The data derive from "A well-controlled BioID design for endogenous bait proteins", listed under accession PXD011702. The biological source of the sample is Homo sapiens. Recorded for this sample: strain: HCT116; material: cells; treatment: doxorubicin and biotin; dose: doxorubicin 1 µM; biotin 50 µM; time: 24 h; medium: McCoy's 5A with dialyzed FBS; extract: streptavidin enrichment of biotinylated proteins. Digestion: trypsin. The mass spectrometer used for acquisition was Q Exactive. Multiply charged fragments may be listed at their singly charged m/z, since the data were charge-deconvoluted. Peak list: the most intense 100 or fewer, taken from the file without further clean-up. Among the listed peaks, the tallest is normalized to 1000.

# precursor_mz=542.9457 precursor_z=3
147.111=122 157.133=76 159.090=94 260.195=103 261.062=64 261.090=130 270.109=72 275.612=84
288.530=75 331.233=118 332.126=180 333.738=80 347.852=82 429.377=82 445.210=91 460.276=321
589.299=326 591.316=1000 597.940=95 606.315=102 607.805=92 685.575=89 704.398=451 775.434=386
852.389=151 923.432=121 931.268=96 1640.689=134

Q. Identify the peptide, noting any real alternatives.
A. KSYLNMDAIMEAIK, 99%

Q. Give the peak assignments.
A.
147.11	y1
260.20	y2
261.09	internal ME
331.23	y3
332.13	internal MEA
445.21	internal AIME
460.28	y4
589.30	b5-NH3
591.32	y5
606.32	b5
704.40	y6
775.43	y7
852.39	b7
923.43	b8